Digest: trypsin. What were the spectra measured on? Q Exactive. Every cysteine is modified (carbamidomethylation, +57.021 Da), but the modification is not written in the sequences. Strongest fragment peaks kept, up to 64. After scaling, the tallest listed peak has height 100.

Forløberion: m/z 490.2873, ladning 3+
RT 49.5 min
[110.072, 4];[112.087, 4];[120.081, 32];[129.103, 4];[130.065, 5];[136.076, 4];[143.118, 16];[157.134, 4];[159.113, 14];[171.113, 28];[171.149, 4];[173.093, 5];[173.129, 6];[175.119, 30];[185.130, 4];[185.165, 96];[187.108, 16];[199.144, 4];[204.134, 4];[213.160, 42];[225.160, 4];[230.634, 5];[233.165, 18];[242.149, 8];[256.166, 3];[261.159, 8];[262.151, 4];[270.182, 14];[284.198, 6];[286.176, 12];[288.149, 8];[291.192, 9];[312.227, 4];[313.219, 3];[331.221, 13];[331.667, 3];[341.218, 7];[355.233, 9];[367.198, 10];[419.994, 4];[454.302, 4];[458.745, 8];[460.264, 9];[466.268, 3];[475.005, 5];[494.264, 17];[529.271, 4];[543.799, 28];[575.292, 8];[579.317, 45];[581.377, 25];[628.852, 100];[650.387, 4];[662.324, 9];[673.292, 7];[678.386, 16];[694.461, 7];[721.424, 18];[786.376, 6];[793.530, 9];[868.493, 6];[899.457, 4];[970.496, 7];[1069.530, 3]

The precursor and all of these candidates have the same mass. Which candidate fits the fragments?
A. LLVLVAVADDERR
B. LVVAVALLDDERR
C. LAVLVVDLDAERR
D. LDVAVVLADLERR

B

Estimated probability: 99%
Peak annotations: R-NH3 immonium at 112.087 | internal-VA-CO at 143.118 | internal-AL-CO at 157.134 | internal-VA at 171.113 | internal-VV-CO at 171.149 | y1 at 175.119 | internal-AL at 185.130 | a2 at 185.165 | internal-VV at 199.144 | b2 at 213.160 | y3(2+) at 230.634 | internal-AVA at 242.149 | internal-VVA at 270.182 | internal-VAL at 284.198 | y4(2+) at 288.149 | b3 at 312.227 | y2 at 331.221 | internal-VAVA at 341.218 | internal-AVAL at 355.233 | y7(2+) at 458.745 | y3 at 460.264 | y8(2+) at 494.264 | y9(2+) at 543.799 | y4 at 575.292 | y10(2+) at 579.317 | y11(2+) at 628.852 | y5-NH3 at 673.292 | y12(2+) at 678.386 | y6-NH3 at 786.376 | y7-NH3 at 899.457 | y8-NH3 at 970.496